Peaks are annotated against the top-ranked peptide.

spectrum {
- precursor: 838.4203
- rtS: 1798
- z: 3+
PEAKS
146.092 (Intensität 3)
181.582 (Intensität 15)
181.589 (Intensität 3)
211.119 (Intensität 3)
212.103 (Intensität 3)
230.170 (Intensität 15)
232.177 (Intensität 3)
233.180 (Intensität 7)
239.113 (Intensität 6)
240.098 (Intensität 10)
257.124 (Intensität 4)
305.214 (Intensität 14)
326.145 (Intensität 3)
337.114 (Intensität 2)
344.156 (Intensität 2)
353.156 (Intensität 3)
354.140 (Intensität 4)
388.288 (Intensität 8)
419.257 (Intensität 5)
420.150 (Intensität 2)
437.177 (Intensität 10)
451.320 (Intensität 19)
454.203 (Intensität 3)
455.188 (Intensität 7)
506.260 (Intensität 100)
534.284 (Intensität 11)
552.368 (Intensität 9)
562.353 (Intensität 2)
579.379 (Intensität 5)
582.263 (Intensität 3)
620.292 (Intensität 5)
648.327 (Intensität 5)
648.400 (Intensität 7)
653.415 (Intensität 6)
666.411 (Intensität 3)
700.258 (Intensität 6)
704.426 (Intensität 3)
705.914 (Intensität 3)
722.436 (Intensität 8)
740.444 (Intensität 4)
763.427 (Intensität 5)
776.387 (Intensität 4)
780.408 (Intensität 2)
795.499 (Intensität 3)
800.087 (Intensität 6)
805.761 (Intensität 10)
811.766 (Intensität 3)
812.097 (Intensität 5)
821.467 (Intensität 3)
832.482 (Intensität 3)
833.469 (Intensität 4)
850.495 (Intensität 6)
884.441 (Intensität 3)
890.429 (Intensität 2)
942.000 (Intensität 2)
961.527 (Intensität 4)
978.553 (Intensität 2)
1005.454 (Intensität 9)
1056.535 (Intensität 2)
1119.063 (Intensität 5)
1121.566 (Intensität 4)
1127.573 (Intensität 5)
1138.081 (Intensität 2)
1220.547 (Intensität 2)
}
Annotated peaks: 451.32 y1 +K[TMTpro]; 579.38 y2 +Q; 419.26 b1 +[TMTpro]-N; 534.28 b2 +D; 648.33 b3 +N; 776.39 b4 +Q; 890.43 b5 +N; 1005.45 b6 +D; 1220.55 b8 +SQ; 884.44 b10^2 +K[TMTpro]D; 562.35 y2-NH3; 648.40 y3-H3PO4; 763.43 y4-H3PO4; 705.91 y7-H3PO4^2; 805.76 parent-H3PO4^3; 305.21 tag ion
Call: [TMTpro]-NDNQNDSQK[TMTpro]DS[Phospho]QK[TMTpro]
Probability: 0.95
Other possibilities: [TMTpro]-NDNQNDS[Phospho]QK[TMTpro]DSQK[TMTpro], 0.05
The site of the modification is ambiguous.
Modifications: a TMTpro tag on the N-terminus, a TMTpro tag on K9, phosphorylation on S11 and a TMTpro tag on K13; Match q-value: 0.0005; Protein: Uncharacterized protein (PF3D7_0531100, Q8I3F7)

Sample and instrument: Source species: Plasmodium falciparum 3D7. The sample: strain: 3D7; material: schizonts; treatment: compound 2 for 2 h then washout for 15 min; extract: phosphopeptides (SMOAC TiO2 and Fe-NTA), high pH reversed-phase fraction; tmt mix: PKG-GFP control, pkg T695A and pkg T695E lines (rapamycin treated), 3 biological x 2 technical replicates; fraction: 4. Protease for the digest: trypsin. Spectra were recorded on Orbitrap Eclipse using HCD fragmentation.